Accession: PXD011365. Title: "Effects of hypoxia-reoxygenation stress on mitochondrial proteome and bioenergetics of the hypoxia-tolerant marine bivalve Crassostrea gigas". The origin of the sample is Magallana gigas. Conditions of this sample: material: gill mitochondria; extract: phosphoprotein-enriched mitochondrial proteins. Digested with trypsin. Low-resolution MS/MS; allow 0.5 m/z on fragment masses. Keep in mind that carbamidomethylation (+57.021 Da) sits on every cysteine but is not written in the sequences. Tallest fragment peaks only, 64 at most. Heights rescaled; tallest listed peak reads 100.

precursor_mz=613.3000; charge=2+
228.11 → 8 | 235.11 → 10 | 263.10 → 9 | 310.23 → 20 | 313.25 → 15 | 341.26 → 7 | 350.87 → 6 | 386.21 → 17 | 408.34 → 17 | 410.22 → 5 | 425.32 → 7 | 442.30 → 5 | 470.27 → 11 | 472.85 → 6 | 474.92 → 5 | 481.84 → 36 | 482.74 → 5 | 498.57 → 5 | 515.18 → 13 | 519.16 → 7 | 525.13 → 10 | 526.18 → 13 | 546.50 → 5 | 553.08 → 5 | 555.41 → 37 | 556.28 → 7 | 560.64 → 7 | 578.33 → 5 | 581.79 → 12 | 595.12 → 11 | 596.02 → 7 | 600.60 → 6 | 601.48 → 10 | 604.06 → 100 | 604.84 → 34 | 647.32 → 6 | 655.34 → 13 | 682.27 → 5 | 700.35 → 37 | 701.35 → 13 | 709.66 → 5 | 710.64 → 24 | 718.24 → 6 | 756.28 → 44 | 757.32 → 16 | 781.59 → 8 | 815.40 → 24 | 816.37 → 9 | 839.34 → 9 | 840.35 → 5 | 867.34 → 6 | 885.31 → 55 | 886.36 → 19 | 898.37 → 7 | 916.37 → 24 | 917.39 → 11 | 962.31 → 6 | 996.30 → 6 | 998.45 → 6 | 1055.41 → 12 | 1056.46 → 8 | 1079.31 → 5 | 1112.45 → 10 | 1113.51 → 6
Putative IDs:
1. LGGLETETDYK: confident, 99%
PTMs: none
Chemical formula: C53H84N12O21
Calculated mass: 1224.5874 Da
Error: -1.6 ppm
Explained intensity: 54%
Cleavages seen: 9 of 10
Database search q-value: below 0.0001
Neutral mass: 1224.585 Da
Order not fixed by the main ion series: T8-D9
What each peak is: 228.11: b3; 310.23: y2; 313.25: a4; 341.26: b4; 442.30: a5; 470.27: b5; 526.18: y4; 604.06: precursor-H2O++; 655.34: y5; 682.27: b7-H2O; 700.35: b7; 701.35: b7 isotope; 756.28: y6; 757.32: y6 isotope; 867.34: y7-H2O; 885.31: y7; 886.36: y7 isotope; 898.37: b9-H2O; 916.37: b9; 917.39: b9 isotope; 998.45: y8; 1055.41: y9; 1056.46: y9 isotope; 1079.31: b10; 1112.45: y10; 1113.51: y10 isotope